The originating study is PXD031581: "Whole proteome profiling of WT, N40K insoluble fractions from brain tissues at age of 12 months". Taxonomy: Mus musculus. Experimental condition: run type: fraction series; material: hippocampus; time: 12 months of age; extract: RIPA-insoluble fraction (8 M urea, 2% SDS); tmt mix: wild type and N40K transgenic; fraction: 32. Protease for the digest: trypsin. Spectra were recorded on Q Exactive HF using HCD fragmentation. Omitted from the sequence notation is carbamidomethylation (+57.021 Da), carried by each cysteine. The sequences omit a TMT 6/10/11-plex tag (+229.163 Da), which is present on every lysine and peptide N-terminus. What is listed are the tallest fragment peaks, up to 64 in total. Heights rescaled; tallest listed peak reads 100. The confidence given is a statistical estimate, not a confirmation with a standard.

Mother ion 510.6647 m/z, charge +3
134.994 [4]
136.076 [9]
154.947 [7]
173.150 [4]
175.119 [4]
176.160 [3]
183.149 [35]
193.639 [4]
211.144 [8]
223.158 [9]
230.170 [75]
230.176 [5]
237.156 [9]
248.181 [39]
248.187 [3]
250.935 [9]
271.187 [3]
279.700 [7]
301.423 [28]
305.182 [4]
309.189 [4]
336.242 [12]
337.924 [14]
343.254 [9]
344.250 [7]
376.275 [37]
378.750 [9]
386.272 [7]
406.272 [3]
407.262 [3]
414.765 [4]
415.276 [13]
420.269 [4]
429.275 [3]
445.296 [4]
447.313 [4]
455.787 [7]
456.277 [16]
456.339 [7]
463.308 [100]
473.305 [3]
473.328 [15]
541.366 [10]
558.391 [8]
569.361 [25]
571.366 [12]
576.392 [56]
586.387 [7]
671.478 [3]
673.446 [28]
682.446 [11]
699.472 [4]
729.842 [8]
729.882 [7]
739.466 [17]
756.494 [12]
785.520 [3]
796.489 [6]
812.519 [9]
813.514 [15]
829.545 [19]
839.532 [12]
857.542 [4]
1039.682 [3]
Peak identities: {"internal PL-28": 183.149, "b1^2": 193.639, "internal PL": 211.144, "cleaved tag": 230.170, "b2^2": 237.156, "y1": 376.275, "b5^2": 378.750, "b1": 386.272, "b6-18^2": 420.269, "b6^2": 429.275, "y2-18": 445.296, "b2-17": 456.277, "y2": 463.308, "b2": 473.305, "a3": 558.391, "b3-17": 569.361, "y3": 576.392, "b3": 586.387, "a4": 671.478, "y4": 673.446, "b4-17": 682.446, "b4": 699.472, "b5-17": 739.466, "b5": 756.494, "a6": 829.545, "b6-18": 839.532, "b6": 857.542}
Leading candidate: RSILGTPLSK, probability 0.99
Mods: only the fixed ones | Elemental formula: C63[13C]8H126N16[15N]2O18 | Calculated mass: 1528.9707 Da | Precursor error: +1.1 ppm | Explained intensity: 62% | Bond coverage: 9 of 9 | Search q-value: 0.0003 | Source protein: Myotubularin-related protein 10 (Mtmr10, Q7TPM9) | Organism: Mus musculus | Residues whose order the peaks leave open: none